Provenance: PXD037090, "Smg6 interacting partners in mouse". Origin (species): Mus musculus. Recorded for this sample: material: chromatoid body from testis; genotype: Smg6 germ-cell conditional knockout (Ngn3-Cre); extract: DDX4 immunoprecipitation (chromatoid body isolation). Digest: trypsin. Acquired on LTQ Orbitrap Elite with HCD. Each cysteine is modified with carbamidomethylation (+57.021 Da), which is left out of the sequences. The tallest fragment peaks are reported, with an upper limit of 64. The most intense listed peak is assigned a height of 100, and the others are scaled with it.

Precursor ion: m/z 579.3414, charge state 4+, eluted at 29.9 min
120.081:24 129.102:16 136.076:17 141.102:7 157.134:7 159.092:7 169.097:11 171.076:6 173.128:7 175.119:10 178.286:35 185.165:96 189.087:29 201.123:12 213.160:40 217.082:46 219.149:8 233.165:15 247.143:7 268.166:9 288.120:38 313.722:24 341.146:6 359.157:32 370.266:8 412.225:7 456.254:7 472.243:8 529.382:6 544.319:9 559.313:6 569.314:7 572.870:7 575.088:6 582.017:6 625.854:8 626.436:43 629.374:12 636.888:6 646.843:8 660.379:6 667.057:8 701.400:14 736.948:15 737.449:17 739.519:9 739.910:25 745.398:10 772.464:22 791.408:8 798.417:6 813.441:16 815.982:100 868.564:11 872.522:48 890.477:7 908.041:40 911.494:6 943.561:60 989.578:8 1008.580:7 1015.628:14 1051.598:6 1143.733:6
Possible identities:
  VLSEAAISASLEKFEIPLKIR 99%
Mods: none | Calculated mass: 2313.3308 Da | Cleavages seen: 15 of 20 | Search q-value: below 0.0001 | Source protein: Fatty acid CoA ligase Acsl3 (Acsl3, Q9CZW4) | Protein positions: 661-681 | Protein's organism: Mus musculus | Precursor neutral mass: 2313.336 Da
Labelled peaks:
m/z 815.982: y14++
m/z 185.165: a2
m/z 943.561: y17++
m/z 872.522: y15++
m/z 217.082: int SE
m/z 626.436: y5
m/z 908.041: y16++
m/z 213.160: b2
m/z 288.120: int SEA
m/z 359.157: int SEAA
m/z 189.087: int SE-CO
m/z 120.081: imm(F)
m/z 313.722: y5++
m/z 772.464: y13++
m/z 737.449: y12++ M+1
m/z 736.948: y12++
m/z 701.400: y19+++
m/z 1015.628: y8
m/z 629.374: y17+++
m/z 201.123: int LS
m/z 868.564: y7
m/z 175.119: y1
m/z 544.319: y14+++
m/z 739.519: y6
m/z 370.266: y6++
m/z 173.128: int LS-CO
m/z 1143.733: y9
m/z 582.017: y15+++
m/z 636.888: y10++
m/z 575.088: prec-NH3++++
m/z 1051.598: y19++
m/z 529.382: y4